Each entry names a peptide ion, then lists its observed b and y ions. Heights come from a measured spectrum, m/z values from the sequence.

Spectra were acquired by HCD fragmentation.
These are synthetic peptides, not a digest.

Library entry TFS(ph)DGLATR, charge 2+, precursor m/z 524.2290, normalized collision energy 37
175.119 : 31 y1
249.123 : 16 b2
276.167 : 12 y2
347.204 : 38 y3
460.288 : 17 y4
517.309 : 100 y5
632.336 : 39 y6
799.335 : 9 y7

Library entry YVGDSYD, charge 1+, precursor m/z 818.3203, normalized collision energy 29
263.139 : 86 b2
297.108 : 58 y2
320.160 : 19 b3
384.140 : 25 y3
435.187 : 100 b4
499.167 : 12 y4
522.219 : 82 b5
556.189 : 74 y5
655.257 : 26 y6
685.283 : 49 b6

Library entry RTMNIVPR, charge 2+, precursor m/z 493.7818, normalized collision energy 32
175.119 : 61 y1
252.123 : 4 b4^2+
258.156 : 3 b2
272.172 : 41 y2
308.665 : 4 b5^2+
358.200 : 1 b6^2+
371.240 : 13 y3
389.197 : 4 b3
484.324 : 13 y4
503.239 : 42 b4
598.367 : 16 y5
616.324 : 73 b5
715.392 : 100 b6
729.408 : 37 y6
812.445 : 23 b7
830.455 : 81 y7

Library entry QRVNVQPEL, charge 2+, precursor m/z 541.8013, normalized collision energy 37
132.102 : 11 y1
249.643 : 4 b4^2+
261.145 : 8 y2
299.177 : 7 b5^2+
358.197 : 44 y3
363.206 : 2 b6^2+
384.235 : 3 b3
498.278 : 37 b4
597.347 : 39 b5
725.405 : 100 b6
951.501 : 4 b8

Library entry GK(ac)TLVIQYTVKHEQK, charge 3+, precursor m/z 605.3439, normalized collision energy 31
147.113 : 17 y1
228.134 : 53 b2
275.171 : 5 y2
329.182 : 28 b3
404.214 : 3 y3
442.266 : 5 b4
516.777 : 4 y8^2+
541.273 : 18 y4
580.807 : 12 y9^2+
637.349 : 43 y10^2+
669.368 : 16 y5
686.883 : 37 y11^2+
743.425 : 35 y12^2+
768.436 : 5 y6
793.949 : 100 y13^2+
869.484 : 17 y7
1032.547 : 23 y8
1160.606 : 20 y9
1273.690 : 15 y10

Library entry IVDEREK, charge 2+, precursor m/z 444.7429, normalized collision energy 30
147.113 : 7 y1
213.160 : 14 b2
281.153 : 2 y4^2+
328.187 : 2 b3
338.667 : 8 y5^2+
388.201 : 24 y6^2+
432.257 : 2 y3
561.299 : 24 y4
676.326 : 100 y5
775.394 : 36 y6

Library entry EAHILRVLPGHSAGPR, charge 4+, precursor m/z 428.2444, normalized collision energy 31
175.119 : 9 y1
201.087 : 2 b2
244.135 : 5 y5^2+
272.172 : 8 y2
312.664 : 22 y6^2+
329.193 : 45 y3
338.146 : 10 b3
341.175 : 2 y7^2+
360.711 : 4 b6^2+
382.888 : 2 y11^3+
389.701 : 25 y8^2+
400.230 : 63 y4
408.572 : 6 b11^3+
410.245 : 4 b7^2+
420.583 : 19 y12^3+
446.243 : 3 y9^2+
451.230 : 2 b4
458.277 : 44 y13^3+
466.787 : 7 b8^2+
487.262 : 100 y5
503.964 : 24 y14^3+
527.643 : 3 y15^3+
543.825 : 9 b10^2+
624.321 : 2 y6
630.370 : 6 y12^2+
681.343 : 4 y7
686.912 : 7 y13^2+
778.395 : 5 y8
932.568 : 2 b8
1086.642 : 1 b10

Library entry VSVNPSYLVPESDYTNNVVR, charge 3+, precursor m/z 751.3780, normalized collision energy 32
175.119 : 31 y1
187.108 : 28 b2
274.187 : 10 y2
373.256 : 10 y3
400.219 : 17 b4
487.299 : 14 y4
534.259 : 6 y9^2+
584.304 : 6 b6
601.342 : 6 y5
647.307 : 39 y11^2+
702.389 : 18 y6
747.367 : 26 b7
860.451 : 26 b8
865.453 : 39 y7
959.520 : 4 b9
980.480 : 15 y8
1067.512 : 54 y9
1196.554 : 21 y10
1293.607 : 100 y11
1392.675 : 6 y12

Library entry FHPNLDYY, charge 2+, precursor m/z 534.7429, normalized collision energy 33
182.081 : 100 y1
285.135 : 57 b2
345.145 : 21 y2
362.674 : 4 b6^2+
382.187 : 3 b3
496.230 : 16 b4
609.314 : 16 b5
724.341 : 52 b6
887.405 : 19 b7

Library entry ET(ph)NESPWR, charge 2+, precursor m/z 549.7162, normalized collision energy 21
175.119 : 15 y1
311.064 : 5 b2
361.198 : 8 y2
394.688 : 2 y6^2+
458.251 : 100 y3
545.283 : 69 y4
554.149 : 4 b4
641.181 : 3 b5
674.326 : 13 y5
788.369 : 12 y6

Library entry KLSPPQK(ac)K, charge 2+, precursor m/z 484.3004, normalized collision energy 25
147.113 : 9 y1
242.186 : 24 b2
317.218 : 7 y2
320.195 : 5 y5^2+
329.218 : 22 b3
363.711 : 3 y6^2+
411.248 : 4 b7^2+
426.271 : 2 b4
445.277 : 1 y3
542.330 : 11 y4
639.382 : 69 y5
651.382 : 4 b6
726.414 : 100 y6
821.488 : 9 b7
839.499 : 43 y7

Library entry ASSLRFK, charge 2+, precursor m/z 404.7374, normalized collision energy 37
147.113 : 15 y1
159.076 : 22 b2
282.187 : 4 y4^2+
294.181 : 17 y2
325.703 : 18 y5^2+
369.219 : 14 y6^2+
450.282 : 25 y3
515.294 : 7 b5
563.366 : 43 y4
650.398 : 100 y5
737.430 : 69 y6

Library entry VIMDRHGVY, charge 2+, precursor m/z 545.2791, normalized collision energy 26
182.081 : 30 y1
213.160 : 30 b2
405.208 : 30 b7^2+
439.203 : 25 y7^2+
454.742 : 60 b8^2+
495.745 : 20 y8^2+
631.331 : 10 y5
746.358 : 20 y6
752.387 : 10 b6
809.409 : 10 b7
877.398 : 100 y7
990.483 : 10 y8

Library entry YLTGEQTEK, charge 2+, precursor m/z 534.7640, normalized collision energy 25
147.113 : 2 y1
277.155 : 36 b2
377.203 : 2 y3
378.202 : 6 b3
396.690 : 6 y7^2+
453.232 : 2 y8^2+
505.262 : 2 y4
634.304 : 2 y5
691.326 : 17 y6
692.325 : 4 b6
792.373 : 100 y7
793.373 : 26 b7
905.457 : 7 y8